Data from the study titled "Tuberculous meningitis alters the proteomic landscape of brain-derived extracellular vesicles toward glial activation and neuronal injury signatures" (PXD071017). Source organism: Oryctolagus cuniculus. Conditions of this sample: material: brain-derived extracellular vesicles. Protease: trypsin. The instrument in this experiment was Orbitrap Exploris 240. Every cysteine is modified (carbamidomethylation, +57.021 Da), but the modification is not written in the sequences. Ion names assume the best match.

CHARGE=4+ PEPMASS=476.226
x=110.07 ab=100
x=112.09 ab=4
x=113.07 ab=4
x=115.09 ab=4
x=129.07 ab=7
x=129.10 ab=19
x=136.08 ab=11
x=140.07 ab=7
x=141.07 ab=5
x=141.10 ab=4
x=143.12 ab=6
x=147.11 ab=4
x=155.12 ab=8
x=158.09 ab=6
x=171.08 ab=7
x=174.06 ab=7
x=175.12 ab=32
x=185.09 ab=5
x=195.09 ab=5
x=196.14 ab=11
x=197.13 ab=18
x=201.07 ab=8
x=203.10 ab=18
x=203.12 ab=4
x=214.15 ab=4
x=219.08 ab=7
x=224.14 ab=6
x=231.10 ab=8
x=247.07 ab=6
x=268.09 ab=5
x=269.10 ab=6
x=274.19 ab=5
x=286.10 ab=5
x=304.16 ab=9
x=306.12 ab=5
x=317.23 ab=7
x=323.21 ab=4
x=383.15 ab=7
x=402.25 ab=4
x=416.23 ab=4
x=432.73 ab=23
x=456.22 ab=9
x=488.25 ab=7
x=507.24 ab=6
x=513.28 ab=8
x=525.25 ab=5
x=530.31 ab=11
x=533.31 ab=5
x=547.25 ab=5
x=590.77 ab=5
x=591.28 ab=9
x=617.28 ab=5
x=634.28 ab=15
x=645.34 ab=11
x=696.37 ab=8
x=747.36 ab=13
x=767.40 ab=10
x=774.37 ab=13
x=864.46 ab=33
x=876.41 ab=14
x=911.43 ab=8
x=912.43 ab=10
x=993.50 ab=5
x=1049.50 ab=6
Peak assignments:
y1 +R	175.12
y2 +V	274.19
y3 +Q	402.25
y4 +Q	530.31
y5 +D	645.34
y6 +E	774.37
y7 +H	911.43
y7++	456.22
y1-NH3	158.09
y4-NH3	513.28
b2-H2O	224.14
b3-H2O	323.21
a2	214.15
internal MNH	383.15
Imm-H	110.07
Imm-R-NH3	112.09
What it could be: {"QLVMNHMHHEDQQVR": "very strong"}
Mods: none; Chemical formula: C78H124N28O24S2; Calculated mass: 1900.8785 Da; Explained intensity: 36%; Cleavages seen: 7 of 14; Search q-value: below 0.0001; Protein match: V-type proton ATPase subunit H (ATP6V1H, G1TBC4); Position in protein: 435-449; Measured neutral mass: 1900.875 Da